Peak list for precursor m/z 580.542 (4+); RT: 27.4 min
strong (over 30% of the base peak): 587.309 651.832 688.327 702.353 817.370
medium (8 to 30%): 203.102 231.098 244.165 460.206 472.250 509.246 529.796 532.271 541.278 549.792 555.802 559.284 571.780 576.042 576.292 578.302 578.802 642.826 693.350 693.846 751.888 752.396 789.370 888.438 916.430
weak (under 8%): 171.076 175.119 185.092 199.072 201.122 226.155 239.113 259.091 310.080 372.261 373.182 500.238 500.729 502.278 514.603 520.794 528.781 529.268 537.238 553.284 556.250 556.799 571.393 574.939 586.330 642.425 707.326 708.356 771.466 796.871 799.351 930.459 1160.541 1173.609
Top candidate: RSEVSEEVTEN(+0.98)GTEEAAKKPK
Certainty: high
Mods: deamidation on N11
Species: Homo sapiens
Observed mass: 2318.139 Da
Peaks accounted for: 201.122 -> int. VT; 203.102 -> int. TE-CO; 226.155 -> y2-H2O; 231.098 -> int. TE; 244.165 -> y2; 259.091 -> int. EE; 372.261 -> y3; 373.182 -> b3; 472.250 -> b4; 500.238 -> b9-H2O(2+); 500.729 -> b9-NH3(2+); 509.246 -> b9(2+); 520.794 -> y10-H2O(2+); 529.796 -> y10(2+); 541.278 -> b5-H2O; 559.284 -> b5; 571.393 -> y5; 576.042 -> parent-H2O(4+); 576.292 -> parent-H2O(4+) M+1; 578.302 -> y11-H2O(2+); 578.802 -> y11-NH3(2+); 587.309 -> y11(2+); 642.425 -> y6; 642.826 -> y12-H2O(2+); 651.832 -> y12(2+); 688.327 -> b6; 693.350 -> y13-H2O(2+); 693.846 -> y13-NH3(2+); 702.353 -> y13(2+); 751.888 -> y14(2+); 752.396 -> y14(2+) M+1; 771.466 -> y7; 789.370 -> a7; 799.351 -> b7-H2O; 817.370 -> b7; 888.438 -> a8; 916.430 -> b8; 1173.609 -> y11

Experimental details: Material from Homo sapiens was analysed. Sample conditions: strain: HEK293T; material: cells. Proteolysis was carried out with trypsin. The data were collected using HCD fragmentation.